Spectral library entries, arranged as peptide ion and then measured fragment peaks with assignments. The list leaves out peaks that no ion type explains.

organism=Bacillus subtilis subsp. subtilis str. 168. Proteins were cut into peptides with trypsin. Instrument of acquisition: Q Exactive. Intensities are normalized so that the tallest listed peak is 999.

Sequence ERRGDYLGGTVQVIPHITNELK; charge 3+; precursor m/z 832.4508
> 110.071 22 H immonium,
> 129.102 105 y(1)-H2O,
> 130.086 55 y(1)-NH3,
> 136.076 29 Y immonium,
> 147.113 130 y(1),
> 200.139 27 int. VQ-CO,
> 201.122 15 int. TV,
> 207.124 27 int. PH-CO,
> 216.098 14 int. TN,
> 228.135 19 int. VQ,
> 235.120 66 int. PH,
> 242.188 12 y(2)-H2O,
> 244.091 11 int. NE,
> 260.197 163 y(2),
> 339.167 24 int. NEL-H2O,
> 345.141 20 int. TNE,
> 357.176 12 int. NEL,
> 371.229 21 y(3)-H2O,
> 389.239 17 y(3),
> 427.738 11 y(7)²⁺,
> 458.223 14 int. ITNE,
> 476.265 39 y(8)²⁺,
> 503.281 46 y(4),
> 604.331 79 y(5),
> 614.301 225 b(5),
> 658.328 26 b(12)-NH3²⁺,
> 692.337 50 int. PHITNE,
> 763.901 17 b(14)-H2O²⁺,
> 821.432 10 b(15)²⁺,
> 826.440 42 p-H2O³⁺,
> 854.477 19 y(7),
> 933.502 62 y(8)-H2O,
> 951.528 365 y(8),
> 1064.611 36 y(9),
> 1105.535 38 b(10),
> 1163.662 25 y(10),
> 1204.606 50 b(11),
> 1291.733 26 y(11),
> 1332.665 148 b(12),
> 1403.735 92 a(13),
> 1431.735 161 b(13),
> 1516.820 80 a(14),
> 1544.818 404 b(14),
> 1778.940 172 b(16),
> 1892.004 47 b(17),
> 1993.058 28 b(18),
> 2208.156 45 a(20),
> 2236.149 254 b(20),
> 2495.329 999 p
Probability correct: 0.99

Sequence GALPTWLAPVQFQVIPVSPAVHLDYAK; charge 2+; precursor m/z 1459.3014
> 101.071 15 a(2),
> 159.092 62 W immonium,
> 169.134 16 int. PV-CO,
> 171.112 24 int. AV,
> 181.096 42 int. PT-H2O,
> 197.128 32 int. PV,
> 199.108 74 int. PT,
> 242.150 39 b(3),
> 300.169 17 int. WL,
> 325.187 108 int. PVQ,
> 367.179 103 int. PTW-H2O,
> 375.200 15 int. VQF,
> 381.211 35 y(3),
> 385.187 167 int. PTW,
> 404.190 19 int. QFQ,
> 422.240 24 b(5)-H2O,
> 440.253 27 b(5),
> 472.256 40 int. TWLA,
> 496.237 33 y(4),
> 498.269 196 int. LPTW,
> 598.337 59 a(6),
> 600.314 84 int. PVQFQ,
> 608.319 126 b(6)-H2O,
> 626.330 135 b(6),
> 633.334 15 int. PAVHLD,
> 699.384 109 int. PVQFQV,
> 711.419 49 a(7),
> 721.402 79 b(7)-H2O,
> 739.407 71 b(7),
> 746.387 131 y(6),
> 782.454 80 a(8),
> 792.442 61 b(8)-H2O,
> 810.452 129 b(8),
> 845.449 26 y(7),
> 883.493 52 y(16)-H2O²⁺,
> 916.485 51 y(8),
> 1013.540 185 y(9),
> 1054.578 18 y(19)²⁺,
> 1100.569 170 y(10),
> 1199.636 18 y(11),
> 1263.680 14 b(12)-H2O,
> 1278.677 36 y(12)-H2O,
> 1296.694 999 y(12),
> 1409.775 147 b(13),
> 1508.844 103 b(14),
> 1619.884 40 y(15)-NH3,
> 1621.886 21 b(15),
> 1636.891 24 y(15),
> 1783.969 83 y(16),
> 1912.029 49 y(17),
> 2108.144 142 y(19),
> 2179.202 54 y(20),
> 2676.433 72 y(24)
Probability correct: 0.99

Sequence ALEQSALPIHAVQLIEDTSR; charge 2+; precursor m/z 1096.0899
> 110.071 23 H immonium,
> 157.133 33 a(2),
> 175.119 39 y(1),
> 185.129 52 b(2),
> 209.103 10 int. HA,
> 216.099 19 int. QS,
> 230.111 10 int. EQ-CO,
> 240.098 20 int. EQ-H2O,
> 243.133 19 int. LE,
> 258.108 36 int. EQ,
> 272.161 11 int. SAL,
> 287.134 13 int. QSA,
> 314.170 33 b(3),
> 348.202 18 int. PIH,
> 363.199 127 y(3),
> 371.191 28 int. LEQ,
> 400.222 11 int. QSAL,
> 416.177 13 int. EQSA,
> 424.218 11 b(4)-H2O,
> 442.229 18 b(4),
> 478.222 33 y(4),
> 511.248 23 b(5)-H2O,
> 512.237 12 b(5)-NH3,
> 529.262 41 b(5),
> 572.303 13 a(6),
> 582.290 64 b(6)-H2O,
> 583.279 19 b(6)-NH3,
> 600.299 102 b(6),
> 607.264 37 y(5),
> 634.830 31 y(11)²⁺,
> 695.372 15 b(7)-H2O,
> 696.357 20 b(7)-NH3,
> 713.382 33 b(7),
> 720.352 40 y(6),
> 796.445 24 y(14)²⁺,
> 831.956 14 y(15)²⁺,
> 833.428 28 y(7),
> 961.496 65 y(8),
> 1004.032 37 y(18)²⁺,
> 1060.572 105 b(10),
> 1131.606 172 b(11),
> 1230.678 35 b(12),
> 1268.659 153 y(11),
> 1358.743 15 b(13),
> 1381.731 43 y(12),
> 1461.770 14 y(13)-NH3,
> 1478.796 999 y(13),
> 1584.915 13 b(15),
> 1591.902 51 y(14),
> 1662.910 20 y(15),
> 1749.941 37 y(16),
> 1828.980 13 b(17),
> 1860.976 29 y(17)-NH3,
> 1877.990 24 y(17)
Probability correct: 0.99

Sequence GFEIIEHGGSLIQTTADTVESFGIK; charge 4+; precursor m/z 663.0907
> 101.072 116 Q immonium,
> 102.055 71 E immonium,
> 110.072 23 H immonium,
> 120.081 751 F immonium,
> 129.102 81 y(1)-H2O,
> 130.086 92 y(1)-NH3,
> 145.098 62 int. TA-CO,
> 147.113 147 y(1),
> 173.093 40 int. TA,
> 173.129 128 int. SL-CO,
> 177.102 999 a(2),
> 199.180 169 int. II-CO,
> 201.122 28 int. SL,
> 205.097 337 b(2),
> 215.139 75 int. EI-CO,
> 227.176 61 int. II,
> 243.133 46 int. EI,
> 317.219 84 y(3),
> 334.140 113 b(3),
> 421.174 28 int. ESFG,
> 464.284 34 y(4),
> 551.318 83 y(5),
> 680.360 308 y(6),
> 779.427 89 y(7),
> 880.466 72 y(8),
> 977.492 43 y(9)-H2O,
> 995.506 198 y(9),
> 1066.537 137 y(10),
> 1122.543 41 b(11)-H2O,
> 1140.568 61 b(11),
> 1167.593 45 y(11),
> 1253.635 41 b(12),
> 1268.625 39 y(12)
Probability correct: 0.99